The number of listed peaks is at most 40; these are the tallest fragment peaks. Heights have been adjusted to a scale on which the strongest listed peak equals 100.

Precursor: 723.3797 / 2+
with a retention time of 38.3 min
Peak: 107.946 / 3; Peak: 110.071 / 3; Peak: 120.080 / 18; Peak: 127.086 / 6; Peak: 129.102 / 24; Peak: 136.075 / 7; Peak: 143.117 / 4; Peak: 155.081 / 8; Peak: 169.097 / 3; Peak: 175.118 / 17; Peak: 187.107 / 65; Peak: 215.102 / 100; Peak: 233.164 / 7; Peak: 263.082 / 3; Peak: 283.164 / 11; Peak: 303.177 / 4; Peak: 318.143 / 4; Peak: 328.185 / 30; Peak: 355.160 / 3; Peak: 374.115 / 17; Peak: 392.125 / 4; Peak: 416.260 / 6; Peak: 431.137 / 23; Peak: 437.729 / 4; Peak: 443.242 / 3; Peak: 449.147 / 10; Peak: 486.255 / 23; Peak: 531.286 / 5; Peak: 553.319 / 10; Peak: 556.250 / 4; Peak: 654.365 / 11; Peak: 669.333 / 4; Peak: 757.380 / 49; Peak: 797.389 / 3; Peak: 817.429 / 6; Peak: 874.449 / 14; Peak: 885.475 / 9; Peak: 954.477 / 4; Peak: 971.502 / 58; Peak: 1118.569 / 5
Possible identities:
1) DVLFPGYTHLQR - 0.99
Mods: none
Calculated mass: 1444.7463 Da
Mass error: -1.0 ppm
Share of listed intensity explained: 69%
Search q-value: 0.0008
Observed mass: 1444.745 Da
Stretches of unproven order: D1-V2
Peak identities:
175.12  y1
303.18  y2
416.26  y3
553.32  y4
654.37  y5
817.43  y6
874.45  y7
437.73  y7^2
971.50  y8
486.26  y8^2
1118.57  y9
215.10  b2
328.19  b3
954.48  y8-NH3
187.11  a2
127.09  int PG-CO
155.08  int PG
318.14  int PGY
556.25  int PGYTH
669.33  int PGYTHL
110.07  imm(H)
120.08  imm(F)
136.08  imm(Y)

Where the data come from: Runs compare knockout and wild-type samples across two acquisition batches. The later batch pairs liver and lung samples from individual knockout and wild-type animals; the earlier batch splits samples into H and L groups. Sample details: genotype: wild type. The peptides result from digestion with trypsin. Fragmentation was carried out by HCD.